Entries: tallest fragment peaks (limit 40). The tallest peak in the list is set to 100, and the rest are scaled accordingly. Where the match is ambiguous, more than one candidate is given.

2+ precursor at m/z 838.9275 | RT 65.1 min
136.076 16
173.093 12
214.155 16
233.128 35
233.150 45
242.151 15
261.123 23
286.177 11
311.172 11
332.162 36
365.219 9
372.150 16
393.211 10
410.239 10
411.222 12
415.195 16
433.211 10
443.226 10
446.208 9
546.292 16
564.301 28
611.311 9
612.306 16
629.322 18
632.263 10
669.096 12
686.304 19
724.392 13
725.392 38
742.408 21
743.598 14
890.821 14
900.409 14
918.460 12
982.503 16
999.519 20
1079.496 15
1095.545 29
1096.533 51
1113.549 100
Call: QLSVSNLQENPYATL
Estimated probability: 0.90
Monoisotopic mass: 1675.8417 Da
Error: -0.8 ppm
Matched intensity: 78%
Backbone bonds with an ion: 6 of 14
Protein: Protein CREG1 (CREG1, O75629)
Location: 111-125
Observed mass: 1675.840 Da
Residues the ladder does not order: Q1-L2, S3-N6, Q8-E9, P11-A13, T14-L15
Fragment annotation: 233.15 = y(2); 564.30 = y(5); 242.15 = b(2); 629.32 = b(6); 742.41 = b(7); 999.52 = b(9); 1113.55 = b(10); 286.18 = y(3)-18; 546.29 = y(5)-18; 311.17 = b(3)-18; 410.24 = b(4)-18; 411.22 = b(4)-17; 611.31 = b(6)-18; 612.31 = b(6)-17; 724.39 = b(7)-18; 725.39 = b(7)-17; 1095.55 = b(10)-18; 1096.53 = b(10)-17; 214.16 = a(2); 173.09 = internal AT; 233.13 = internal PY-28; 261.12 = internal PY; 332.16 = internal PYA; 372.15 = internal QEN; 443.23 = internal SNLQ; 136.08 = Y immonium

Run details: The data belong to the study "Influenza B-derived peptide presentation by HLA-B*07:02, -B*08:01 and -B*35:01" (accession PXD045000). Organism of origin: Homo sapiens. The sample: strain: C1R.B*07:02; material: B-lymphoblastoid cells; genotype: transfected with HLA-B*07:02; treatment: uninfected; extract: HLA class I peptides immunopurified with W6/32 antibody; fraction: pool 2. Note that the peptides were measured with no protease digestion. Recorded on Q Exactive.